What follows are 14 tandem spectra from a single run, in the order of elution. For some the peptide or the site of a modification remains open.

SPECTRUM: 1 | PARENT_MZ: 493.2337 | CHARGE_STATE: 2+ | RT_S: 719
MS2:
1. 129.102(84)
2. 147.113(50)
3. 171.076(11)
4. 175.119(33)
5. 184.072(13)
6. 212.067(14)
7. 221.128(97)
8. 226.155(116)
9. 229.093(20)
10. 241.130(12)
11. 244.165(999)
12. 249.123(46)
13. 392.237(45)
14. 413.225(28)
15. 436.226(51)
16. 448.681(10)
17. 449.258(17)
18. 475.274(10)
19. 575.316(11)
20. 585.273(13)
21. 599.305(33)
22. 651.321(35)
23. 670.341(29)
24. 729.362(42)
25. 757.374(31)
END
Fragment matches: 175.119 = y1; 212.067 = b2-NH3; 229.093 = b2; 413.225 = y3; 599.305 = y4; 670.341 = y5; 757.374 = y6
Interpretation: NNSAWTHR (90%)
PTMs: none; Elemental formula: C41H60N16O13; Explained intensity: 10%; Source protein: Protein farnesyltransferase/geranylgeranyltransferase type-1 subunit alpha (A0A0F7SJU8); Residues: 220-227; Residues the ladder does not order: T6-H7

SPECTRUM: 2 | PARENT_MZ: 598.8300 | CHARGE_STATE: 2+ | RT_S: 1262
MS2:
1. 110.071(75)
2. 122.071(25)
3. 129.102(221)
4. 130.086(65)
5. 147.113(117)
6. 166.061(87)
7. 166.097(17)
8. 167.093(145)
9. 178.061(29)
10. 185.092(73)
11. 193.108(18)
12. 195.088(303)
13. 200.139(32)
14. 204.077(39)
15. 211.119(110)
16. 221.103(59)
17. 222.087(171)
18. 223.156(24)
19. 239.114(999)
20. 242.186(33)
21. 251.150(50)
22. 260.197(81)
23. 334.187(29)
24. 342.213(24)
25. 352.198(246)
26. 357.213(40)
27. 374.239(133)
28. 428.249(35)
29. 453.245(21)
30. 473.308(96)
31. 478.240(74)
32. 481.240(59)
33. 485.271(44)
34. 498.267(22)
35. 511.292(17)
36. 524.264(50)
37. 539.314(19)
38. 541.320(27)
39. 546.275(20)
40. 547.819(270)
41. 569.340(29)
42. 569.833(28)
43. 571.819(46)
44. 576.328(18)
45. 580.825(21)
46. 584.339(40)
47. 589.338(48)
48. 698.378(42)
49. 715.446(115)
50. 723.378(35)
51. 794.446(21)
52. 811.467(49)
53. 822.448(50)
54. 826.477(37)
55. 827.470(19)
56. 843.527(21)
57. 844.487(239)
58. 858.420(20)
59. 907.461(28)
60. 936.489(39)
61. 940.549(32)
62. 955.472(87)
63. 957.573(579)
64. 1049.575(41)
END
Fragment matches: 129.102 = y1-H2O; 130.086 = y1-NH3; 147.113 = y1; 242.186 = b2; 428.249 = y4; 478.240 = y9 2+; 858.420 = y8; 955.472 = y9
Interpretation: KLPTEAEPSPK (90%)
PTMs: none; Elemental formula: C53H89N13O18; Explained intensity: 11%; Source protein: 60s ribosomal protein l20 (A0A0F7SYB0); Residues: 53-63; Residues the ladder does not order: K1-L2, T4-E7, P8-P10

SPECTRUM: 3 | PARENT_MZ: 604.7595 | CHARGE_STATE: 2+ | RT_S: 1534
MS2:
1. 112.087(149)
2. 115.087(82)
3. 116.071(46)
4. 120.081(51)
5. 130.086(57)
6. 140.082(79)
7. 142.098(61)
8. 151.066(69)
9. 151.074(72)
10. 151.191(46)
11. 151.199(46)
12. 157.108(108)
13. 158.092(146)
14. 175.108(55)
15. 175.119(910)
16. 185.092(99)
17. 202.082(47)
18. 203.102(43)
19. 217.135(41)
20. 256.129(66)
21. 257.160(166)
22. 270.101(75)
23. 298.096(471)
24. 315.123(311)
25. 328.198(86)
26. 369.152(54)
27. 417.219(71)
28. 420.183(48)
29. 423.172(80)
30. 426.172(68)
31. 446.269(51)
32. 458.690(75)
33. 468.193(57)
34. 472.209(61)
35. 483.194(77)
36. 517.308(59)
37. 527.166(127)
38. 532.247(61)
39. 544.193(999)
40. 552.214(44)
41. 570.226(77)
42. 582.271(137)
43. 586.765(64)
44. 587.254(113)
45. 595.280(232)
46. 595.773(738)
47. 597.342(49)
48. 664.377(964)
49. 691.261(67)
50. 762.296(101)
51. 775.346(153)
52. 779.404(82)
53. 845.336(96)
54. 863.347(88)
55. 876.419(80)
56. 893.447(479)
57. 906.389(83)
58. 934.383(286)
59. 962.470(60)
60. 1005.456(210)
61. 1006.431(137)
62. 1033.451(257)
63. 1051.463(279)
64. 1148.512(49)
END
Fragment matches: 112.087 = immonium R-NH3; 157.108 = y1-H2O; 158.092 = y1-NH3; 175.108 = a2; 175.119 = y1; 185.092 = b2-H2O; 203.102 = b2; 256.129 = b3-H2O; 417.219 = y3; 468.193 = y7 2+; 532.247 = y4; 775.346 = y6
Interpretation: TTAC[+57.0215]GWDQNR (99%)
PTMs: carbamidomethylation on C4; Elemental formula: C48H73N17O18S; Explained intensity: 19%; Source protein: SUZ domain (A0A0F7SSH4); Residues: 75-84; Residues the ladder does not order: G5-W6, Q8-N9

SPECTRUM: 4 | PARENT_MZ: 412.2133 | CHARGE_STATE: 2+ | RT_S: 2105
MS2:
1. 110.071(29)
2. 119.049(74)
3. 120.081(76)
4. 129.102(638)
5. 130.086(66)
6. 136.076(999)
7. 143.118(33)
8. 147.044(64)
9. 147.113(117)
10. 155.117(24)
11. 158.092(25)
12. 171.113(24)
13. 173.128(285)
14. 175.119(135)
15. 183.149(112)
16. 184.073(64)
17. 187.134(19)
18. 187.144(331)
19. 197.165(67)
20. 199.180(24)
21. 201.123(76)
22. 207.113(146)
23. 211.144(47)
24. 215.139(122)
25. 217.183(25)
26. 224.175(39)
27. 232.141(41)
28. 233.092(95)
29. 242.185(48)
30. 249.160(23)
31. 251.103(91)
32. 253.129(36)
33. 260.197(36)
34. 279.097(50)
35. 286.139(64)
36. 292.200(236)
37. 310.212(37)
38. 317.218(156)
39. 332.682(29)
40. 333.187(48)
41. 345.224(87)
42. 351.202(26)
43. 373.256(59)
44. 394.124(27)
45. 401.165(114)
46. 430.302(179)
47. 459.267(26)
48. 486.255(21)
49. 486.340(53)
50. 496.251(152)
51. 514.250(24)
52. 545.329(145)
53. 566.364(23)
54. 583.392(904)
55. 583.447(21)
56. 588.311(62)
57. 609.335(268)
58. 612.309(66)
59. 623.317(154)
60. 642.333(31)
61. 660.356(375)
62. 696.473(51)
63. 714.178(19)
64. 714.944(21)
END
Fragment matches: 129.102 = y1-H2O; 130.086 = y1-NH3; 136.076 = immonium Y; 147.113 = y1; 242.185 = y2-H2O; 251.103 = a2; 260.197 = y2; 279.097 = b2; 286.139 = internal DIG; 317.218 = y3; 394.124 = b3; 401.165 = internal DDIG; 430.302 = y4; 545.329 = y5; 660.356 = y6
Interpretation: YDDIGIK (99%)
PTMs: none; Elemental formula: C37H58N8O13; Explained intensity: 41%; Source protein: Succinate dehydrogenase [ubiquinone] flavoprotein subunit, mitochondrial (A0A0F7SV99); Residues: 538-544; Residues the ladder does not order: none

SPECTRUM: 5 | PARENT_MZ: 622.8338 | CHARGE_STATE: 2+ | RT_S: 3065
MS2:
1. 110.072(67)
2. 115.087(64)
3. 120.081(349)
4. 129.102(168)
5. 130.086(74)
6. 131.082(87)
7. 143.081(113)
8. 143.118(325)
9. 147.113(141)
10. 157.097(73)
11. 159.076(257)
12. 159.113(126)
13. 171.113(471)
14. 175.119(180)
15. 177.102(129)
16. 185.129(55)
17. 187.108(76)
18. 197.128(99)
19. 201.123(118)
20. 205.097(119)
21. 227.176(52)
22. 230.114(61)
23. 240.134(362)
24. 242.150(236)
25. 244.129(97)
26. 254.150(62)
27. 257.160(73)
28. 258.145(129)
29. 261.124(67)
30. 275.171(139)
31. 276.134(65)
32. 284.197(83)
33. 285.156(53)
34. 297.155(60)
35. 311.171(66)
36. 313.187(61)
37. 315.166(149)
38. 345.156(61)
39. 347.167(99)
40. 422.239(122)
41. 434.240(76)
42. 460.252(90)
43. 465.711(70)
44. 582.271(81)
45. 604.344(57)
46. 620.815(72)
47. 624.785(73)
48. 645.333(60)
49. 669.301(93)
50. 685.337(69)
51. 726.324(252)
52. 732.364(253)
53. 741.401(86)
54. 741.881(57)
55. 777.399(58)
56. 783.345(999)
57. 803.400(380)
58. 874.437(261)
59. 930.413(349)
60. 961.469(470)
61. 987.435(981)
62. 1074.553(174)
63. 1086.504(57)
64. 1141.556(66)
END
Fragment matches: 143.118 = a2; 171.113 = b2; 175.119 = y1; 230.114 = internal SAA; 242.150 = internal AIG; 284.197 = b3; 347.167 = y3; 460.252 = y4; 645.333 = y6; 732.364 = y7; 803.400 = y8; 874.437 = y9; 961.469 = y10; 1074.553 = y11
Interpretation: AVLSAASNAIGDR (99%)
PTMs: none; Elemental formula: C51H89N17O19; Explained intensity: 30%; Source protein: 2-isopropylmalate synthase (A0A0F7SIS5); Residues: 613-625; Residues the ladder does not order: A1-V2, N8-A9, G11-D12
Probably co-isolated: ASVGFGGSC[+57.0215]FQK [z=2] - 147.113 = y1; 159.076 = b2; 258.145 = b3; 275.171 = y2; 315.166 = b4; 422.239 = y3; 582.271 = y4; 669.301 = y5; 726.324 = y6; 783.345 = y7; 930.413 = y8; 987.435 = y9; 1086.504 = y10

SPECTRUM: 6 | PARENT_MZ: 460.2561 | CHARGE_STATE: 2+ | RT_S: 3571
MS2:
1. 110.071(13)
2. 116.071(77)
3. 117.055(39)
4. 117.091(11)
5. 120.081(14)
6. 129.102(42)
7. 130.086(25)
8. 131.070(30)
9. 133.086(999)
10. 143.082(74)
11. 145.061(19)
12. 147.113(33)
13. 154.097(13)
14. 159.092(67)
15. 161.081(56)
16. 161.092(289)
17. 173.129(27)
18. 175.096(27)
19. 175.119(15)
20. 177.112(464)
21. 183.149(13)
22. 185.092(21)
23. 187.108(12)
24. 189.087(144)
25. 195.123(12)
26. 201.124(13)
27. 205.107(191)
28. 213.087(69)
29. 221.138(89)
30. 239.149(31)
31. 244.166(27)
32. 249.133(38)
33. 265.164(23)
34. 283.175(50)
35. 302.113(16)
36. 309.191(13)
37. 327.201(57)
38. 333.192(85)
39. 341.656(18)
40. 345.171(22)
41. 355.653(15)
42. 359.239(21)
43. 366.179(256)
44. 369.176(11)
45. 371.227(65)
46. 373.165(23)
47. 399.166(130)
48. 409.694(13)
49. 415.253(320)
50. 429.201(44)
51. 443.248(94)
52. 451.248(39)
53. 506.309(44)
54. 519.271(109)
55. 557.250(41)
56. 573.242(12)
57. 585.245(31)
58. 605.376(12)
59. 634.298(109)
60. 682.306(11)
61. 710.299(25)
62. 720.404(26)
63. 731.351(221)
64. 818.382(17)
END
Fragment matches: 120.081 = immonium F; 175.119 = y1; 359.239 = y3; 451.248 = precursor-H2O 2+; 506.309 = y4; 605.376 = y5; 720.404 = y6
Interpretation: QADVFALR (90%)
PTMs: none; Elemental formula: C41H66N12O12; Explained intensity: 3%; Source protein: Succinate--CoA ligase [ADP-forming] subunit beta, mitochondrial (A0A0F7SWJ9); Residues: 257-264; Residues the ladder does not order: Q1-A2, A6-L7
Probably co-isolated: TSPDWWK [z=2] - 147.113 = y1; 189.087 = b2; 333.192 = y2; 519.271 = y3; 634.298 = y4; 731.351 = y5; 818.382 = y6

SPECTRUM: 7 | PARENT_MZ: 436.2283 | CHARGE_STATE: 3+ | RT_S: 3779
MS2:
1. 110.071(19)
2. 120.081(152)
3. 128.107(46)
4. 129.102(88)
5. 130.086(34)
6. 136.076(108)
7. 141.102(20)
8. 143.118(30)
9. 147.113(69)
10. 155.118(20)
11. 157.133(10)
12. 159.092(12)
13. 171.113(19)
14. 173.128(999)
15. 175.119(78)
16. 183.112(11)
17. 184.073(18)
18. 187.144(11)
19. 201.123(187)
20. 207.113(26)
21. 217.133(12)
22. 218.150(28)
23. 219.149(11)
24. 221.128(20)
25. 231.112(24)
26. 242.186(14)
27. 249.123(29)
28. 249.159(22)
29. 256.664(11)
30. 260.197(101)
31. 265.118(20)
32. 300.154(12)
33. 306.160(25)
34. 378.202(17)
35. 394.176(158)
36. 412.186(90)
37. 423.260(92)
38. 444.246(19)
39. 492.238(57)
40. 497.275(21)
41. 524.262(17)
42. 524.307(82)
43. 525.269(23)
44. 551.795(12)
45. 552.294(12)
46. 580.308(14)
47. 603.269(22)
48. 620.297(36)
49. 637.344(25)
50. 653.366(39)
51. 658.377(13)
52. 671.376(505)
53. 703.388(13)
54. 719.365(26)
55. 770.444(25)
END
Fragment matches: 120.081 = immonium F; 159.092 = immonium W; 175.119 = y1; 217.133 = a2; 306.160 = y2; 492.238 = y3; 580.308 = y8 2+; 603.269 = y4-NH3; 620.297 = y4; 719.365 = y5
Interpretation: FPTK[+114.0429]VQWMR (90%)
PTMs: a diglycine remnant of ubiquitin on K4; Elemental formula: C60H91N17O14S; Explained intensity: 12%; Source protein: Ribosomal protein L19 (A0A0F7SLK1); Residues: 92-100; Residues the ladder does not order: P2-K4
Probably co-isolated: TVFTYLK [z=2] - 147.113 = y1; 201.123 = b2; 260.197 = y2; 423.260 = y3; 524.307 = y4; 671.376 = y5; 770.444 = y6

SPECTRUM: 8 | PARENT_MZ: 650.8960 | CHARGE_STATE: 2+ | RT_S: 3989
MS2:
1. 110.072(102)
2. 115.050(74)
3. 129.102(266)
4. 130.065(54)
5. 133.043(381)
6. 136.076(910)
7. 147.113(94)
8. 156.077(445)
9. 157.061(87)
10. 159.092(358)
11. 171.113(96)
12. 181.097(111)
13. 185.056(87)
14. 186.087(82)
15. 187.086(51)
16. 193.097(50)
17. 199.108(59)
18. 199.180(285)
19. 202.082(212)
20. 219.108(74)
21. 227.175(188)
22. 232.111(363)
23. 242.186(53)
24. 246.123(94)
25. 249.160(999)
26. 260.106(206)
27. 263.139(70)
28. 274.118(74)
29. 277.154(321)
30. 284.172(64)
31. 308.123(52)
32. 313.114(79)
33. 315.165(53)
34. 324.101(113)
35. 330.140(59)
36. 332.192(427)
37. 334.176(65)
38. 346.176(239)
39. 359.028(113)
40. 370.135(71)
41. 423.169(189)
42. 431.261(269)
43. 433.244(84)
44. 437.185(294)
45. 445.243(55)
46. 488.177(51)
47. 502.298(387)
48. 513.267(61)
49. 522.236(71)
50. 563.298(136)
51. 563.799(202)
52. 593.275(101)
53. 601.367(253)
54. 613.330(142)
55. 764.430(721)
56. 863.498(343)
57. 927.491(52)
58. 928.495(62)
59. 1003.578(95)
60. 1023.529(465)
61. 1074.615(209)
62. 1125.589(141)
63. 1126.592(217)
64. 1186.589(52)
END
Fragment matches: 129.102 = y1-H2O; 147.113 = y1; 199.180 = a2; 227.175 = b2; 1003.578 = y10; 1074.615 = y11
Interpretation: ILASGANVILTTK (90%)
PTMs: none; Elemental formula: C58H105N15O18; Explained intensity: 9%; Source protein: T-complex protein 1 subunit alpha (A0A0F7SK06); Residues: 286-298; Residues the ladder does not order: S4-T12
Probably co-isolated: LYC[+57.0215]VYVAVGQK [z=2] - 277.154 = b2; 332.192 = y3; 431.261 = y4; 437.185 = b3; 502.298 = y5; 601.367 = y6; 764.430 = y7; 863.498 = y8; 1023.529 = y9; 1186.589 = y10

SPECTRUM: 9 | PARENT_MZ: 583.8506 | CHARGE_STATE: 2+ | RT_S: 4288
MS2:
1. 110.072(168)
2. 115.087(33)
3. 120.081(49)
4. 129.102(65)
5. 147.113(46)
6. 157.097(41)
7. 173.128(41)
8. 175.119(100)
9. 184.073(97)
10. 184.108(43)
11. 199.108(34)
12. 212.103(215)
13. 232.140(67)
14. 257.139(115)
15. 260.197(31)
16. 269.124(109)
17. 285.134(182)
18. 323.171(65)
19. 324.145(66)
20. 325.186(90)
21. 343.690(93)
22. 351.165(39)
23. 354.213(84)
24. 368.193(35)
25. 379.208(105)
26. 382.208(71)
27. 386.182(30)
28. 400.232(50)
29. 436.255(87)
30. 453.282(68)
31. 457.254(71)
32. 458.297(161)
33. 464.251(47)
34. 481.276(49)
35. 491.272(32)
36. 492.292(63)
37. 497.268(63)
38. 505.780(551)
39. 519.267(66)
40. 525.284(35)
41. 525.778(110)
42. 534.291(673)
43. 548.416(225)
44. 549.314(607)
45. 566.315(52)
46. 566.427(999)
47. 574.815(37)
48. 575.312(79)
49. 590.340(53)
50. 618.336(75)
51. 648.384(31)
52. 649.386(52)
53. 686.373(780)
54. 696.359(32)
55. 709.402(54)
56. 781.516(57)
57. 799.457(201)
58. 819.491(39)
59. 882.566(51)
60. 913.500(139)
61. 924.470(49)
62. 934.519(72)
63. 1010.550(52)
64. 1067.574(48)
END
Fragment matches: 110.072 = immonium H; 120.081 = immonium F; 129.102 = y1-H2O; 147.113 = y1; 257.139 = a2; 260.197 = y2; 285.134 = b2; 386.182 = b3; 458.297 = y4; 709.402 = b6; 781.516 = y7; 882.566 = y8
Interpretation: HFTPLIPTIK (90%)
PTMs: none; Elemental formula: C57H91N13O13; Explained intensity: 13%; Source protein: Predicted short chain-type dehydrogenase (A0A0F7SMJ1); Residues: 131-140; Residues the ladder does not order: H1-F2, P4-I6, P7-T8

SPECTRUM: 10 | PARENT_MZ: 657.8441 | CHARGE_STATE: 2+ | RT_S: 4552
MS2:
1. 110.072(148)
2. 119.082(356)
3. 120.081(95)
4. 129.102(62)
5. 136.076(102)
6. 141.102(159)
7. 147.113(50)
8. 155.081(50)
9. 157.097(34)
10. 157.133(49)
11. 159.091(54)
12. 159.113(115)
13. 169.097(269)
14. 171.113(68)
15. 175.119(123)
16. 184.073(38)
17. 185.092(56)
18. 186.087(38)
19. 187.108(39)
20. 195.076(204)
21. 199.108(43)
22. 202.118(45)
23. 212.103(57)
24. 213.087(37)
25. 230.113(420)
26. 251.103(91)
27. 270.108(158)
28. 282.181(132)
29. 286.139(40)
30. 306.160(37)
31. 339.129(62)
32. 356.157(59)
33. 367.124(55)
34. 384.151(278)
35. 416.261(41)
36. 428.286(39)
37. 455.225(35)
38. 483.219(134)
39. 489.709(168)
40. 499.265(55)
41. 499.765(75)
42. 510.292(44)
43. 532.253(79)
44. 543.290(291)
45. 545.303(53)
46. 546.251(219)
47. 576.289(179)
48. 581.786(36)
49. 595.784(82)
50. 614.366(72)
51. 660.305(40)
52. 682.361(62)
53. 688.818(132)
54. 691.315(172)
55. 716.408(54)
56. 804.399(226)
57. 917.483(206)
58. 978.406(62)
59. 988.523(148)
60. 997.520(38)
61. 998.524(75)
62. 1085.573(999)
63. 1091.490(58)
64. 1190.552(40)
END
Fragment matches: 159.091 = immonium W; 175.119 = y1; 202.118 = a2; 212.103 = b2-H2O; 213.087 = b2-NH3; 230.113 = b2; 282.181 = internal PAL; 510.292 = internal PALLD; 543.290 = y9 2+; 576.289 = y4; 691.315 = y5; 804.399 = y6; 917.483 = y7; 988.523 = y8; 1085.573 = y9
Interpretation: TQPALLDNWTR (99%)
PTMs: none; Elemental formula: C58H91N17O18; Explained intensity: 42%; Source protein: Predicted hydrolases or acyltransferases (Alpha/beta hydrolase superfamily) (A0A0F7STZ7); Residues: 256-266; Residues the ladder does not order: T1-Q2, N8-T10

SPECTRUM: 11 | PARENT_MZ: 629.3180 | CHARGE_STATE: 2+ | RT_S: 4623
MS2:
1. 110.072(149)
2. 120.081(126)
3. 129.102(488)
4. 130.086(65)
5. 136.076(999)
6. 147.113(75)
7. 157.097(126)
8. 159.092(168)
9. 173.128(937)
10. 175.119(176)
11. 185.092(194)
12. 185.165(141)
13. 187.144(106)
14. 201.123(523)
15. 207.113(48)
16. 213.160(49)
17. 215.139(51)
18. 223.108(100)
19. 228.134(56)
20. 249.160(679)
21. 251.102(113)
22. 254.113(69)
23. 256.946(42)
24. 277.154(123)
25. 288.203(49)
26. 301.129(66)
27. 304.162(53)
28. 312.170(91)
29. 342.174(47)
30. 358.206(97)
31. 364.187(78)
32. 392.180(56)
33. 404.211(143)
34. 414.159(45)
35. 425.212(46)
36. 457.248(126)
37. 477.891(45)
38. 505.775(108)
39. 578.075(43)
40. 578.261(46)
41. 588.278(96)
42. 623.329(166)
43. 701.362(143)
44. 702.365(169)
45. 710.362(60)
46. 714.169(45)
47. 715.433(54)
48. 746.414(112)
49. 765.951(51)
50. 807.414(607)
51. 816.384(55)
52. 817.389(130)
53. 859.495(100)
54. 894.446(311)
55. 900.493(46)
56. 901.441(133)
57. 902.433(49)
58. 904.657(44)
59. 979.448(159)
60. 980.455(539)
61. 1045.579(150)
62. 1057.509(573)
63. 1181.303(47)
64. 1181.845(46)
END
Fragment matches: 120.081 = immonium F; 136.076 = immonium Y; 157.097 = internal SP-CO; 173.128 = a2; 175.119 = y1; 185.092 = internal SP; 201.123 = b2; 223.108 = internal YS-CO; 251.102 = internal YS; 312.170 = y5 2+; 364.187 = b3; 404.211 = y7 2+; 623.329 = y5; 710.362 = y6; 807.414 = y7; 894.446 = y8; 1057.509 = y9
Interpretation: TVYSPSPFGFR (99%)
PTMs: none; Elemental formula: C60H84N14O16; Explained intensity: 50%; Source protein: SWI5-dependent HO expression protein 3 (A0A0F7SKT1); Residues: 136-146; Residues the ladder does not order: T1-V2, P7-F10
Probably co-isolated: YIYDLYYSR [z=2] - 277.154 = b2; 425.212 = y3; 588.278 = y4; 701.362 = y5; 816.384 = y6; 979.448 = y7

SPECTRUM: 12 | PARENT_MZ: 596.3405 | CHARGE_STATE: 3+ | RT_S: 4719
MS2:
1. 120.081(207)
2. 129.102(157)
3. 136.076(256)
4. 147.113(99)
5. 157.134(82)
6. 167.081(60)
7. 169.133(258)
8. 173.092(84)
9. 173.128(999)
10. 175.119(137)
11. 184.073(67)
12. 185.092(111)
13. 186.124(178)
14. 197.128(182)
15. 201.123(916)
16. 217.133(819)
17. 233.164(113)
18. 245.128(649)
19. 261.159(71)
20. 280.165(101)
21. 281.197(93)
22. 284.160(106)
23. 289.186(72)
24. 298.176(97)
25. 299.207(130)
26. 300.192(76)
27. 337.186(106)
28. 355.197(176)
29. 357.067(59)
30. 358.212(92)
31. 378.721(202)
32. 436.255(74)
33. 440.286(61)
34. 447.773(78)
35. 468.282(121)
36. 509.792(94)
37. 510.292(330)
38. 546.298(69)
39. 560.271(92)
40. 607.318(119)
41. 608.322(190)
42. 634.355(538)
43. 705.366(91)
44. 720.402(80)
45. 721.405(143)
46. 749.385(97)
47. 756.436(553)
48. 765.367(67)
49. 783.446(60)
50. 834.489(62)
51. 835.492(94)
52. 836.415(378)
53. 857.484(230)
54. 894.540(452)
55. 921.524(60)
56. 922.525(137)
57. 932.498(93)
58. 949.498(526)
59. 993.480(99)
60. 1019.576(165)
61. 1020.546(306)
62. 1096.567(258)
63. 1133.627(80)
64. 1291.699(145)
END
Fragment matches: 136.076 = immonium Y; 173.128 = a2; 175.119 = y1; 201.123 = b2; 284.160 = internal PVS; 300.192 = b3; 355.197 = internal PVSA; 378.721 = y5 2+; 468.282 = internal PVSAL; 546.298 = y3; 756.436 = y5; 857.484 = y6; 1020.546 = y7; 1133.627 = y8; 1291.699 = y10
Interpretation: TVVPVSALYTPLK[+114.0429]ER (99%)
PTMs: a diglycine remnant of ubiquitin on K13; Elemental formula: C81H135N21O24; Explained intensity: 34%; Source protein: Protein transport protein SEC23 (A0A0F7SNX4); Residues: 29-43; Residues the ladder does not order: T1-V2, P4-V5, S6-A7, P11-L12, K13-E14

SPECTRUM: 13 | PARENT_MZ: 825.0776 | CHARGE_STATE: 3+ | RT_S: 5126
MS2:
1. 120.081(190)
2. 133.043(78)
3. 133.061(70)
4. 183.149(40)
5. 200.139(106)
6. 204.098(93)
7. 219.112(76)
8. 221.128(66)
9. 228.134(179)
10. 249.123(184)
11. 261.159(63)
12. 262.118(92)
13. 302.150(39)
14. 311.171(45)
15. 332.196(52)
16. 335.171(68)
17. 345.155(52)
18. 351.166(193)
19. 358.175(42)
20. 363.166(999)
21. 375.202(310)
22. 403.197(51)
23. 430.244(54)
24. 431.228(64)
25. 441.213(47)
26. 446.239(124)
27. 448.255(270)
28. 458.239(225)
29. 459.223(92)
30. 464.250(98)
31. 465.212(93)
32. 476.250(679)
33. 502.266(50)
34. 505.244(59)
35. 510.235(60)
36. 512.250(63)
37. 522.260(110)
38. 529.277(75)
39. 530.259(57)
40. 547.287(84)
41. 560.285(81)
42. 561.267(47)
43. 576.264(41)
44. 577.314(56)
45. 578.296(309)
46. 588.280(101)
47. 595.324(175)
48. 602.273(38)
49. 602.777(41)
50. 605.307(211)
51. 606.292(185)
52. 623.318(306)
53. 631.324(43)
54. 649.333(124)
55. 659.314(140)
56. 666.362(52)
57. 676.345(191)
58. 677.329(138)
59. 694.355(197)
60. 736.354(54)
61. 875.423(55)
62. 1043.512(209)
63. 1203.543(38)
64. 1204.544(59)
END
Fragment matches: 120.081 = immonium F; 133.043 = immonium C(cam); 430.244 = a5; 458.239 = b5; 522.260 = y9 2+; 576.264 = y5; 577.314 = a6; 602.273 = y10 2+; 602.777 = y10 2+ 13C; 605.307 = b6; 875.423 = y7; 1043.512 = y9; 1203.543 = y10
Interpretation: VGFGPFLEGVGPIC[+57.0215]PAGK[+114.0429]GENEK (55%); else VGFGPFLEGVGPIC[+57.0215]PAGKGENEK[+114.0429] (35%)
Source protein: Ornithine aminotransferase (A0A0F7SRA4); Residues: 165-187

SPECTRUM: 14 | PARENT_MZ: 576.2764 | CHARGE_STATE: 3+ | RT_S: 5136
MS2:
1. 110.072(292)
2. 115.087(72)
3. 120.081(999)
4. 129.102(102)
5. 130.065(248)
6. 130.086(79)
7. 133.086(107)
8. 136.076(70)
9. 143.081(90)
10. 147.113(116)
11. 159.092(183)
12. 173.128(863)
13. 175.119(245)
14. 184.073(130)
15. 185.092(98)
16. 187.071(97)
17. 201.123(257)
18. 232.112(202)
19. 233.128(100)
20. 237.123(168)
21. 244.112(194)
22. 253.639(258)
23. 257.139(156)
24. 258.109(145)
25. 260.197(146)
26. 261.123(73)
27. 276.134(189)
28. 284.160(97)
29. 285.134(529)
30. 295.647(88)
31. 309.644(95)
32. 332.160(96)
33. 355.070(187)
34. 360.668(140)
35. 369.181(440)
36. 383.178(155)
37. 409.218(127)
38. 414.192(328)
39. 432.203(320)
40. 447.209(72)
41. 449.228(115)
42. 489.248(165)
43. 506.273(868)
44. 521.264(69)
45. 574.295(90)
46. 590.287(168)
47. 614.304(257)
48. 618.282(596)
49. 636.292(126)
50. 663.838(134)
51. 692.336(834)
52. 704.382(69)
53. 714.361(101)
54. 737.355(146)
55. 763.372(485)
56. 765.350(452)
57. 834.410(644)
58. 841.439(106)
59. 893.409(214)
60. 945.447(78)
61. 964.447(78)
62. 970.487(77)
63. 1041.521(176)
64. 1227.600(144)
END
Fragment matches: 110.072 = immonium H; 115.087 = internal AA-CO; 120.081 = immonium F; 136.076 = immonium Y; 143.081 = internal AA; 159.092 = immonium W; 175.119 = y1; 187.071 = internal AD; 233.128 = internal PY-CO; 253.639 = y4 2+; 257.139 = a2; 258.109 = internal AAD; 261.123 = internal PY; 276.134 = internal FQ; 285.134 = b2; 309.644 = b4 2+; 332.160 = internal APY; 383.178 = b5 2+; 409.218 = y3; 414.192 = b3-H2O; 432.203 = b3; 447.209 = b6 2+; 489.248 = y4-NH3; 506.273 = y4; 590.287 = a4; 618.282 = b4; 692.336 = y6; 737.355 = a5; 763.372 = y7; 765.350 = b5; 834.410 = y8; 893.409 = b6; 945.447 = y9-NH3; 964.447 = b7
Interpretation: HFFWFQAADAPYAR (99%)
PTMs: none; Elemental formula: C85H107N21O19; Explained intensity: 65%; Source protein: Nuclear protein export factor (A0A0F7SMZ2); Residues: 1117-1130; Residues the ladder does not order: H1-F2, D9-A10, Y12-A13
Probably co-isolated: SLTTVWAEHLSDELK [z=3] - 147.113 = y1; 201.123 = b2; 260.197 = y2; 704.382 = y6; 841.439 = y7; 970.487 = y8; 1041.521 = y9; 1227.600 = y10

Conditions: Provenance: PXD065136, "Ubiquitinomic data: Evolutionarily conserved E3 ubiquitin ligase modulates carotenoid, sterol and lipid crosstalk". Species: Phaffia rhodozyma. Sample details: strain: CBS 6938; material: cells; time: 12 h culture; extract: K-ε-GG ubiquitin remnant peptide enrichment. Cleavage enzyme: trypsin. The instrument in this experiment was Q Exactive HF-X; ions were fragmented by HCD.